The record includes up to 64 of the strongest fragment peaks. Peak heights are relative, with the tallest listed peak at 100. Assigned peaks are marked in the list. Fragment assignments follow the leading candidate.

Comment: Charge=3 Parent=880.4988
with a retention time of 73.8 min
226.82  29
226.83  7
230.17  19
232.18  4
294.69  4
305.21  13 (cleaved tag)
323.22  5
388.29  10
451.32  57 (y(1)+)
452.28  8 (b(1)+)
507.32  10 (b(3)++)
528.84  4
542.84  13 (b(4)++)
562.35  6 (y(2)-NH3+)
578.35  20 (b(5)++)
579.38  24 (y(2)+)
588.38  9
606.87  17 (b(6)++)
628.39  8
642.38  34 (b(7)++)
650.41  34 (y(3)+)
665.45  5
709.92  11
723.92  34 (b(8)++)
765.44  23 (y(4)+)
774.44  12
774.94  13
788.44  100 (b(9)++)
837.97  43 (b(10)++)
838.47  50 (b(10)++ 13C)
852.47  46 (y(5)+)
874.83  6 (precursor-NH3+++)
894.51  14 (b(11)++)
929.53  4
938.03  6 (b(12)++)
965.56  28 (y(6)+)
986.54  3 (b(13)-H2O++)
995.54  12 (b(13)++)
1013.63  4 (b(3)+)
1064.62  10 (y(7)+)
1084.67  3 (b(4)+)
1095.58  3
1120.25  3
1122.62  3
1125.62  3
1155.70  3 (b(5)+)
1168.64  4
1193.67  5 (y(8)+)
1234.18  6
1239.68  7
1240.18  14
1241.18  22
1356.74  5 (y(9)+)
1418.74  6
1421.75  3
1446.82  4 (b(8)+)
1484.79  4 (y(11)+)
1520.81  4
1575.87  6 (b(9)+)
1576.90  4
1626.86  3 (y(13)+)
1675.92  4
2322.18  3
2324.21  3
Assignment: [TMTpro]-FK[TMTpro]EAAGAYEVLSDAQK[TMTpro] [confident, 99%]
Molecular formula: C101[13C]21H194N22[15N]6O35; Calculated mass: 2638.4788 Da; Bond coverage: 14 of 15; Protein match: Chaperone protein DnaJ (dnaJ, Q6MNG0); Location: 48-63

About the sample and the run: Taxon: Bdellovibrio bacteriovorus HD100. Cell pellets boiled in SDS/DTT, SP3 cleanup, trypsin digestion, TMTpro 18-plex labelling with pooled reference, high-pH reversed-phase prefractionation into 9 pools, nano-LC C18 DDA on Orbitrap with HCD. Recorded for this sample: strain: HD100 and K-12 MG1655; material: cell pellet; genotype: wild type; medium: Ca/HEPES buffer. Enzyme: trypsin. Analysis was carried out on Orbitrap Fusion Lumos.